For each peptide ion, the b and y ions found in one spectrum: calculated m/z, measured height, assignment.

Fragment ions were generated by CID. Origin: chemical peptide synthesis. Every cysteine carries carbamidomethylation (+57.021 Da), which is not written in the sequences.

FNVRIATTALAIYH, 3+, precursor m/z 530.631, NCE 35
156.077 18 y1
262.119 36 b2
308.676 161 y5++
319.140 125 y2
344.195 54 y6++
351.208 71 b6++
394.719 107 y7++
401.732 54 b7++
432.224 518 y3
445.243 54 y8++
452.256 89 b8++
487.775 589 b9++
503.261 999 y4
517.288 36 b4
544.317 357 b10++
579.835 571 b11++
615.354 71 y11++
616.345 928 y5
630.372 36 b5
636.377 161 b12++
664.888 71 y12++
687.382 214 y6
701.409 107 b6
717.909 89 b13++
721.909 36 y13++
788.430 89 y7
802.457 107 b7
889.478 54 y8
903.505 54 b8
974.542 196 b9

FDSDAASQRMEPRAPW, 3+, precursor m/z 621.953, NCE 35
263.103 100 b2
313.674 10 y5++
350.135 20 b3
465.162 30 b4
489.717 30 b9++
521.766 30 y8++
529.288 150 y4
536.199 30 b5
555.238 20 b10++
585.795 60 y9++
607.236 20 b6
626.341 90 y5
629.311 100 y10++
664.830 190 y11++
694.268 20 b7
700.349 260 y12++
755.383 20 y6
757.862 150 y13++
781.854 10 b14++
801.378 999 y14++
830.381 20 b15++
858.892 170 y15++
886.424 10 y7

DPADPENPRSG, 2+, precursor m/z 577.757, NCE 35
213.087 50 b2
284.124 150 b3
378.685 110 y7++
399.151 599 b4
416.225 200 y4
436.199 20 y8++
471.717 10 y9++
496.204 30 b5
520.244 80 y10++
530.268 70 y5
540.241 10 b10++
625.246 30 b6
659.311 30 y6
739.289 120 b7
756.363 999 y7
871.390 200 y8
942.428 40 y9

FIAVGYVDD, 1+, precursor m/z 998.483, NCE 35
332.197 40 b3
348.140 30 y3
431.265 90 b4
488.287 70 b5
511.203 50 y4
568.225 130 y5
651.350 719 b6
667.293 629 y6
738.330 529 y7
750.419 999 b7
851.415 30 y8
865.445 649 b8

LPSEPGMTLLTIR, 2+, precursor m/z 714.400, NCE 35
211.144 10 b2
288.203 10 y2
298.176 30 b3
389.251 50 y3
427.219 190 b4
501.294 190 y9++
502.335 80 y4
524.271 10 b5
565.816 10 y10++
581.293 20 b6
609.332 30 y11++
615.419 60 y5
657.858 460 y12++
847.507 30 y7
904.528 70 y8
926.465 10 b9
1001.581 999 y9
1039.549 10 b10
1130.624 50 y10
1217.656 140 y11

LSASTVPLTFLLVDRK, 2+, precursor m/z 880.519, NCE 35
303.214 40 y2
418.241 20 y3
460.240 10 b5
496.300 20 y8++
517.309 30 y4
559.309 30 b6
601.369 60 y10++
630.393 40 y5
650.903 20 y11++
701.427 20 y12++
743.477 30 y6
744.943 50 y13++
780.461 80 y14++
807.467 40 b15++
823.977 50 y15++
870.493 40 b9
890.546 30 y7
991.594 40 y8
1017.562 20 b10
1104.678 20 y9
1201.730 999 y10
1300.799 70 y11
1401.846 30 y12
1457.825 20 b14

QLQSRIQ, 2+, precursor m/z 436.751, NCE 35
147.076 400 y1
242.150 466 b2
260.160 400 y2
307.174 133 b5++
316.180 266 y5++
363.716 133 b6++
370.208 666 b3
372.722 133 y6++
416.262 333 y3
503.294 999 y4
613.342 67 b5
631.352 932 y5
726.426 200 b6